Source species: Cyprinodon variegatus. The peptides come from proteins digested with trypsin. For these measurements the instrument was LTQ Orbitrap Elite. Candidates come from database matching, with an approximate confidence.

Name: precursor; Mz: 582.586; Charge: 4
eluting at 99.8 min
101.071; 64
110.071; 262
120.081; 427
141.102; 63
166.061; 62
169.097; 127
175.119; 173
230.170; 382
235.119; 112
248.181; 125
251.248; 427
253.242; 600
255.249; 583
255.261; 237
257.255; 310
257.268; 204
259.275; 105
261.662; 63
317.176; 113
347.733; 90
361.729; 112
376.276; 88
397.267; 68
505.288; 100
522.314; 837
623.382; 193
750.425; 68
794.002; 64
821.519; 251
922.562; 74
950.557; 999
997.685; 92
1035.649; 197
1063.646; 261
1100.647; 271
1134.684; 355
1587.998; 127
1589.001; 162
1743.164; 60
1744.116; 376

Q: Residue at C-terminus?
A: Residue: arginine (R).

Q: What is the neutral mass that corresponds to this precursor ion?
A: 2326.315 Da, calculated as (m/z − 1.00728) × 4.

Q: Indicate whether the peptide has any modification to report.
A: Yes, modified as follows: a TMT 6/10/11-plex tag on K3.

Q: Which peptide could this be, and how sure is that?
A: {"HQK[TMT6plex]VVEIAPAFQLDPHLR": 0.99}

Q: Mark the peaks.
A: 101.071 Imm-Q | 110.071 Imm-H | 120.081 Imm-F | 141.102 internal AP-CO | 169.097 internal AP | 175.119 y1+ | 230.170 tag ion | 235.119 internal PH | 261.662 y4++ | 361.729 b4++ | 505.288 y4-NH3+ | 522.314 y4+ | 623.382 b3+ | 750.425 y6+ | 821.519 b5+ | 922.562 a6+ | 950.557 b6+ | 1035.649 a7+ | 1063.646 b7+ | 1134.684 b8+

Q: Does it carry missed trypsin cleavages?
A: Uncut after K3; total 1.

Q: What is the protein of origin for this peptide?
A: Pyruvate carboxylase (A0A3Q2FYH2), residues 272 to 289 (shared; other genes: 1).

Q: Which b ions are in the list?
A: b3, b4, b5, b6, b7 and b8.